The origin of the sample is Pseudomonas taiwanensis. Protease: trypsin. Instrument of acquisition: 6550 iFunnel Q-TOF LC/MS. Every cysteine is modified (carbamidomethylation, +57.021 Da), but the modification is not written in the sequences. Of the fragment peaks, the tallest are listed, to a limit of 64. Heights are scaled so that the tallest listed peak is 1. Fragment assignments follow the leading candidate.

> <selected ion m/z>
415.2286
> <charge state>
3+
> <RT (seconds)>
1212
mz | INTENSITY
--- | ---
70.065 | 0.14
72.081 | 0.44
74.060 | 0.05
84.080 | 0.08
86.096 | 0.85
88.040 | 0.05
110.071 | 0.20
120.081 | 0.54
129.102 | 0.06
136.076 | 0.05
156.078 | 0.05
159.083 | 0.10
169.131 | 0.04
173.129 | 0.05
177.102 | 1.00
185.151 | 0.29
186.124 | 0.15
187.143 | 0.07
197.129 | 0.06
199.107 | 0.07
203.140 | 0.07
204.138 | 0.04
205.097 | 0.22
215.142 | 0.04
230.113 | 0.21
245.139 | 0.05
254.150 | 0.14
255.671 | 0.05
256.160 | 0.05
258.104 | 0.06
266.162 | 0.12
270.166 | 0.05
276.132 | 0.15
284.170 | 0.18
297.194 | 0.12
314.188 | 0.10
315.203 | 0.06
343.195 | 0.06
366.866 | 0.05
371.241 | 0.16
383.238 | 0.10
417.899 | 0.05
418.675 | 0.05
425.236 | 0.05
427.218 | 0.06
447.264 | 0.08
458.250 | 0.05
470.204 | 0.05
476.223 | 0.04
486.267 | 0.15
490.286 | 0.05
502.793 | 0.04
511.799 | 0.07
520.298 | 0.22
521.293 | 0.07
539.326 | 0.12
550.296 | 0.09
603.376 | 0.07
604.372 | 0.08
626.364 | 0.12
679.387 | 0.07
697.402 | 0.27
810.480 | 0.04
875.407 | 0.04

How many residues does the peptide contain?
Its length is 13 residues.

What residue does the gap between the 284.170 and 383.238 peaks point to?
gap=99.068; residue=valine (V); residue mass=99.068

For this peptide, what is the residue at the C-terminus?
K, that is, lysine.

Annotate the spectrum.
74.060 is y1++ +K; 284.170 is y2+ +H; 383.238 is y3+ +V; 539.326 is y5+ +GV; 270.166 is y5++; 626.364 is y6+ +S; 697.402 is y7+ +A; 810.480 is y8+ +I; 520.298 is y11++ +AGT; 205.097 is b2+ +GF; 276.132 is b3+ +A; 129.102 is y1-H2O+; 266.162 is y2-H2O+; 679.387 is y7-H2O+; 447.264 is y9-H2O++; 177.102 is a2+; 230.113 is int(AGT); 343.195 is int(AGTI); 72.081 is imm V; 84.080 is imm K-NH3; 86.096 is imm L/I; 110.071 is imm H; 120.081 is imm F

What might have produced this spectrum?
GFAGTIASGVVHK
ID confidence: 99%
Competing matches: n/a

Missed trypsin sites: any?
None.